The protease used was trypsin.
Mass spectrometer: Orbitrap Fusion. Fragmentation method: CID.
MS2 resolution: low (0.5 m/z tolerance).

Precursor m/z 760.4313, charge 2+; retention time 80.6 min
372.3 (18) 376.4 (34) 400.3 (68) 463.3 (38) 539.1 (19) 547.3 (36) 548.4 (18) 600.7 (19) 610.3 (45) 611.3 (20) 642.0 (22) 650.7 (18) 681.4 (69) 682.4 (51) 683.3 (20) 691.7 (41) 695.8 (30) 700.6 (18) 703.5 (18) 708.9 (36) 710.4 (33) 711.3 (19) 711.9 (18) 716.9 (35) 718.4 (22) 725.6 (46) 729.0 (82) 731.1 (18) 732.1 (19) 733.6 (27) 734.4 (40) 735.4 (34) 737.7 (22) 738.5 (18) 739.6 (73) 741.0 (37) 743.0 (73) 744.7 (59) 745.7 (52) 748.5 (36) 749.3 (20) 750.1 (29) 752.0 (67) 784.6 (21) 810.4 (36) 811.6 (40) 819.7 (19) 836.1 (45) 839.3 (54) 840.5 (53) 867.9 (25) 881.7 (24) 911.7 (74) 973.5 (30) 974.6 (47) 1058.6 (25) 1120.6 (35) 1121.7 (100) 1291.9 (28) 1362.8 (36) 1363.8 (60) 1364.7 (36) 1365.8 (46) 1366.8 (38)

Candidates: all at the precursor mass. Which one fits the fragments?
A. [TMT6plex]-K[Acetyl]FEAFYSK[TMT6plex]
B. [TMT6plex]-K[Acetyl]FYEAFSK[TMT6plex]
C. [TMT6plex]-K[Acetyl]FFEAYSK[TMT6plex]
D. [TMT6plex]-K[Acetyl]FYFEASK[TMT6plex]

Pick B, [TMT6plex]-K[Acetyl]FYEAFSK[TMT6plex].

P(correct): 99%
Marked peaks: 681.4: y4; 400.3: b1; 839.3: b4; 610.3: y3; 463.3: y2; 810.4: y5; 547.3: b2; 1120.6: y7; 376.4: y1; 710.4: b3; 973.5: y6; 611.3: y3 M+1; 711.3: b3 M+1; 372.3: a1